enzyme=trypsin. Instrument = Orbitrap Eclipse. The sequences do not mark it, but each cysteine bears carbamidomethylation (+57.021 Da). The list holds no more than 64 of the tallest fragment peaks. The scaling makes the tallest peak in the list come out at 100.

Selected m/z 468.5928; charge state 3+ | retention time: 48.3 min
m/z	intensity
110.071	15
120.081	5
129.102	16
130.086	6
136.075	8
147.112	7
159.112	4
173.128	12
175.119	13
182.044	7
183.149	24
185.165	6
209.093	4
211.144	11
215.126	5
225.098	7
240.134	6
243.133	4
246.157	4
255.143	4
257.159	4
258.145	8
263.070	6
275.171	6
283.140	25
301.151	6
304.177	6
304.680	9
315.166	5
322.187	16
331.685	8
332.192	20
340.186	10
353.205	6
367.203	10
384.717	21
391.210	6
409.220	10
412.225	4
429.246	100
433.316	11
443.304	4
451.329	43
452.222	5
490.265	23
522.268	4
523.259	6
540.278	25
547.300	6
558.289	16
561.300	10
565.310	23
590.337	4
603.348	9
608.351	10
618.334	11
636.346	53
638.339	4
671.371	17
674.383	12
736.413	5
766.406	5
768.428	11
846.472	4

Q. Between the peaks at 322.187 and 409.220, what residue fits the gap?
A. The two peaks differ by 87.033; this matches serine (S), residue mass 87.032.

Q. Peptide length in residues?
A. 14 residues.

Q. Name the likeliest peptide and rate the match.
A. ALHSVGAPLEPGQK
Estimated probability: 99%

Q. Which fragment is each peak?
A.
- 147.112: y1
- 275.171: y2
- 332.192: y3
- 429.246: y4
- 215.126: y4++
- 558.289: y5
- 671.371: y6
- 768.428: y7
- 384.717: y7++
- 322.187: b3
- 409.220: b4
- 565.310: b6
- 636.346: b7
- 367.203: b8++
- 129.102: y1-H2O
- 130.086: y1-NH3
- 257.159: y2-H2O
- 258.145: y2-NH3
- 315.166: y3-NH3
- 540.278: y5-H2O
- 304.177: b3-H2O
- 391.210: b4-H2O
- 547.300: b6-H2O
- 618.334: b7-H2O
- 608.351: a7
- 183.149: PL-CO internal
- 211.144: PL internal
- 225.098: HS internal
- 243.133: LE internal
- 283.140: PGQ internal
- 340.186: PLE internal
- 110.071: imm H

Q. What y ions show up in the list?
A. y1, y2, y3, y4, y5, y6 and y7.

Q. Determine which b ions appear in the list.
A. b3, b4, b6, b7 and b8.

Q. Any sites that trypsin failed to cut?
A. No missed sites.